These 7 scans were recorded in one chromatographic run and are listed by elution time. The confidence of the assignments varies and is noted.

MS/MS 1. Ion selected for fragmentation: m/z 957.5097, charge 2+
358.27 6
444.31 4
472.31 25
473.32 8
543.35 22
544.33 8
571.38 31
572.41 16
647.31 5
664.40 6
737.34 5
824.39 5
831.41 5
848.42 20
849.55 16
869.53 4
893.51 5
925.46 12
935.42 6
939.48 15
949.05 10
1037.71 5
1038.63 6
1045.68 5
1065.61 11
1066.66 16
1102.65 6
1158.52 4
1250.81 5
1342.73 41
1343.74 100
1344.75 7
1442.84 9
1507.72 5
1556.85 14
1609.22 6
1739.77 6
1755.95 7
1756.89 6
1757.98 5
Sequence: [TMT6plex]-QNVPSGGPVPSPQTYR as its M+1 isotope
Confidence in the match: highly likely
Close rivals: nothing close
Molecular formula: C81[13C]4H134N23[15N]O26
Explained intensity: 41%
Cleavages seen: 7 of 15
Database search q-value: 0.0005
Protein: Protein PRRC2B (PRRC2B, Q5JSZ5)
Location: 2143-2158
Taxon: Homo sapiens
Peak identities: 358.27 is b1; 444.31 is a2; 472.31 is b2; 473.32 is b2 isotope; 543.35 is a3; 571.38 is b3; 647.31 is y5-NH3; 664.40 is y5; 737.34 is b5-H2O; 831.41 is y7-NH3; 848.42 is y7; 869.53 is b7; 1037.71 is a9; 1065.61 is b9; 1158.52 is y11; 1342.73 is y13

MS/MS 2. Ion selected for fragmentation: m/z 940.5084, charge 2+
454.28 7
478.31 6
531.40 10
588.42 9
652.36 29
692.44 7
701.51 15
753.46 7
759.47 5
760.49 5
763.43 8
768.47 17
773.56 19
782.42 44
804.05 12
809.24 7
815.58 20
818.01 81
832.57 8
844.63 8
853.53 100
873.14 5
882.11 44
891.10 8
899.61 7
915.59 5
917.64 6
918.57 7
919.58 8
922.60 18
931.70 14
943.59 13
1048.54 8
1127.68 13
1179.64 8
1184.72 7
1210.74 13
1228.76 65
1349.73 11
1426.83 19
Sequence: [TMT6plex]-STIGLNQPSTPTHAAGV
Confidence in the match: almost certain
Close rivals: nothing close
Molecular formula: C78[13C]4H135N22[15N]O27
Explained intensity: 80%
Cleavages seen: 12 of 16
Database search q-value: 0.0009
Protein: Dual specificity mitogen-activated protein kinase kinase 1 (MAP2K1, Q02750)
Location: 377-393
Taxon: Homo sapiens
Peptide ends: one end was not made by the enzyme
Peak identities: 454.28 is y5; 531.40 is b3; 588.42 is b4; 652.36 is y7; 701.51 is b5; 753.46 is y8; 773.56 is y16-H2O 2+ or b13-H2O 2+; 782.42 is y16 2+; 815.58 is b6; 818.01 is b14 2+; 853.53 is b15 2+; 882.11 is b16 2+; 915.59 is a7; 919.58 is y10-H2O; 931.70 is precursor-H2O 2+; 943.59 is b7; 1048.54 is y11-NH3; 1127.68 is b9; 1179.64 is y12; 1210.74 is b10-H2O; 1228.76 is b10; 1349.73 is y14; 1426.83 is b12

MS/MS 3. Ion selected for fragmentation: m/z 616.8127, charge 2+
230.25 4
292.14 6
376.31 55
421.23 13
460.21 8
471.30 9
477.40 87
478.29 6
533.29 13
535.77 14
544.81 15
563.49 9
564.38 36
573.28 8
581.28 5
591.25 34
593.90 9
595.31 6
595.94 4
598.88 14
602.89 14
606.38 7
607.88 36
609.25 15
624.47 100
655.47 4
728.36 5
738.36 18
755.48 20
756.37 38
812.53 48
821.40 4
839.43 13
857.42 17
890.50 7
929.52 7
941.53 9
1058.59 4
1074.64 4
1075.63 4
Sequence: SGFEGMFTK[TMT6plex]
Confidence in the match: almost certain
Close rivals: nothing close
Molecular formula: C53[13C]4H86N11[15N]O16S
Explained intensity: 83%
Cleavages seen: 8 of 8
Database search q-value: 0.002
Protein: E3 SUMO-protein ligase RanBP2 (RANBP2, P49792)
Taxon: Homo sapiens
Peak identities: 292.14 is b3; 376.31 is y1; 421.23 is b4; 460.21 is b5-H2O; 471.30 is y6 2+; 477.40 is y2; 478.29 is b5; 544.81 is y7 2+; 564.38 is y8-H2O 2+; 573.28 is y8 2+; 581.28 is a6; 591.25 is b6-H2O; 606.38 is y3-H2O; 607.88 is precursor-H2O 2+; 609.25 is b6; 624.47 is y3; 728.36 is a7; 738.36 is b7-H2O; 755.48 is y4; 756.37 is b7; 812.53 is y5; 839.43 is b8-H2O; 857.42 is b8; 941.53 is y6

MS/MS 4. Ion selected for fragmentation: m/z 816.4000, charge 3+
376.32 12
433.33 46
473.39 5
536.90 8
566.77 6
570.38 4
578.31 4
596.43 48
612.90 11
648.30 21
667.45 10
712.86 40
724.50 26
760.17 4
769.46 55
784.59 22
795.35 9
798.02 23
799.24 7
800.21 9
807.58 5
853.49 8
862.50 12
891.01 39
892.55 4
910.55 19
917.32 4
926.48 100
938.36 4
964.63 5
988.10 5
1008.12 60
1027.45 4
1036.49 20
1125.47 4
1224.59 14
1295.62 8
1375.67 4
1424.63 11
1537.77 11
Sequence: [TMT6plex]-ADQQ[Deamidated]YEC[Carbamidomethyl]VAEIGEGAYGK[TMT6plex]
Confidence in the match: about even
Close rivals: [TMT6plex]-ADQ[Deamidated]QYEC[Carbamidomethyl]VAEIGEGAYGK[TMT6plex] - about even
Protein: Cyclin-dependent kinase 6 (CDK6, Q00534)
Location: 9-26
Taxon: Homo sapiens
Peak identities (top candidate): 376.32 is y1; 433.33 is y2; 578.31 is y3-H2O; 596.43 is y3; 648.30 is b9 2+; 667.45 is y4; 712.86 is b10 2+; 724.50 is y5; 769.46 is b11 2+; 798.02 is b12 2+; 853.49 is y6; 862.50 is b13 2+; 891.01 is b14 2+; 892.55 is y7-H2O; 910.55 is y7; 917.32 is b15-H2O 2+; 926.48 is b15 2+; 1008.12 is b16 2+; 1027.45 is b17-H2O 2+; 1036.49 is b17 2+; 1125.47 is b7; 1224.59 is b8; 1295.62 is b9; 1424.63 is b10; 1537.77 is b11

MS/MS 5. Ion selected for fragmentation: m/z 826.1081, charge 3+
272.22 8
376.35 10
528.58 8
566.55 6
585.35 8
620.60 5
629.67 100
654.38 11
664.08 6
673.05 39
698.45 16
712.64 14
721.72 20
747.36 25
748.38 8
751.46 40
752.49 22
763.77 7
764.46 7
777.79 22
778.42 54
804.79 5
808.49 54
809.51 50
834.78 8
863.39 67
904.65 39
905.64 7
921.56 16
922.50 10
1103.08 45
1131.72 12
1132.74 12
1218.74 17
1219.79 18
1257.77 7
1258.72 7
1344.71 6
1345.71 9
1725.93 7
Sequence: [TMT6plex]-RETYYLSDSPLLGPPVGEPR as its M+1 isotope
Confidence in the match: highly likely
Close rivals: nothing close
Molecular formula: C109[13C]4H176N27[15N]O34
Explained intensity: 61%
Cleavages seen: 9 of 19
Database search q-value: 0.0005
Protein: G2 and S phase-expressed protein 1 (GTSE1, Q9NYZ3)
Location: 163-182
Taxon: Homo sapiens
Peak identities: 272.22 is y2; 376.35 is y7 2+; 528.58 is b6 2+; 566.55 is y11 2+; 629.67 is b8 2+; 654.38 is y6; 673.05 is b9 2+; 712.64 is b10-H2O 2+; 721.72 is b10 2+; 751.46 is y7; 752.49 is y7 isotope; 777.79 is b11 2+; 808.49 is y8; 834.78 is b12 2+; 863.39 is b13 2+; 921.56 is y9; 922.50 is y9 isotope; 1131.72 is y11; 1218.74 is y12; 1257.77 is b8; 1258.72 is b8 isotope; 1344.71 is b9

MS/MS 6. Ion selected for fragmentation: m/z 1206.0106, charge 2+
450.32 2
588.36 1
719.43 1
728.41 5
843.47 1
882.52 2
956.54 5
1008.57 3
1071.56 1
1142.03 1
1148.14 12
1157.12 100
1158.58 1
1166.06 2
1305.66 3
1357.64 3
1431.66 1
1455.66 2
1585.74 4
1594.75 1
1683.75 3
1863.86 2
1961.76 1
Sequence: [TMT6plex]-SAAEMYGS[Phospho]SFDLDYDFQR
Confidence in the match: highly likely
Close rivals: [TMT6plex]-SAAEMYGSS[Phospho]FDLDYDFQR - less likely
Molecular formula: C100[13C]4H149N23[15N]O38PS
Explained intensity: 88%
Cleavages seen: 9 of 17
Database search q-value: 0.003
Protein: Isoform C1 of Heterogeneous nuclear ribonucleoproteins C1/C2 (HNRNPC, P07910-2)
Location: 100-117
Taxon: Homo sapiens
Peak identities (top candidate): 450.32 is y3; 588.36 is b4; 719.43 is b5; 728.41 is y5; 843.47 is y6; 882.52 is b6; 956.54 is y7; 1008.57 is b8-H3PO4; 1071.56 is y8; 1157.12 is precursor-H3PO4 2+; 1305.66 is y10; 1357.64 is b11-H3PO4; 1431.66 is y12-H3PO4; 1585.74 is b13-H3PO4; 1594.75 is y13-H3PO4; 1683.75 is b13; 1863.86 is b15-H3PO4; 1961.76 is b15

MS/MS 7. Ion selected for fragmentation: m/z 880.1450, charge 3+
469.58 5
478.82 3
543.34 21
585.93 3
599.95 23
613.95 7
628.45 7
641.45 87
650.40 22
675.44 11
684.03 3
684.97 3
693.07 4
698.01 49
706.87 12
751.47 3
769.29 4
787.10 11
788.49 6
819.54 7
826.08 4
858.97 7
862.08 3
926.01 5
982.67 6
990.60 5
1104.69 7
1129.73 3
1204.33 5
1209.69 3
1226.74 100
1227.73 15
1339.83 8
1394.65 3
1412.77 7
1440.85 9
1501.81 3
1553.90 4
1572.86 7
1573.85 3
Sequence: [TMT6plex]-ASTQTTHELTIPNNLIGC[Carbamidomethyl]IIGR
Confidence in the match: highly likely
Close rivals: nothing close
Molecular formula: C110[13C]4H193N32[15N]O36S
Explained intensity: 83%
Cleavages seen: 11 of 21
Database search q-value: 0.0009
Protein: Poly(rC)-binding protein 1 (PCBP1, Q15365)
Location: 276-297
Taxon: Homo sapiens
Peptide ends: one end was not made by the enzyme
Peak identities: 478.82 is b7 2+; 543.34 is b8 2+; 599.95 is b9 2+; 613.95 is y11 2+; 641.45 is y17 3+; 650.40 is b10 2+; 675.44 is y6; 698.01 is b11-H2O 2+; 706.87 is b11 2+; 788.49 is y7; 819.54 is b6; 926.01 is b15 2+; 982.67 is b16 2+; 1129.73 is y10; 1204.33 is b20 2+; 1209.69 is y11-NH3; 1226.74 is y11; 1227.73 is y11 isotope; 1339.83 is y12; 1412.77 is b11; 1440.85 is y13; 1553.90 is y14

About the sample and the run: This one is from Homo sapiens. The sample: run type: fraction series; strain: Jurkat; material: cells; health: T-cell acute lymphoblastic leukemia cell line; time: 4 hours; tmt channels: vehicle (DMSO) x3, ALV1 1 µM, ALV2 1 µM; fraction: 22. The protein sample was treated with trypsin for digestion. The instrument was Orbitrap Fusion Lumos, and the fragmentation method was CID. Fragment masses are of low resolution, good to about 0.5 m/z.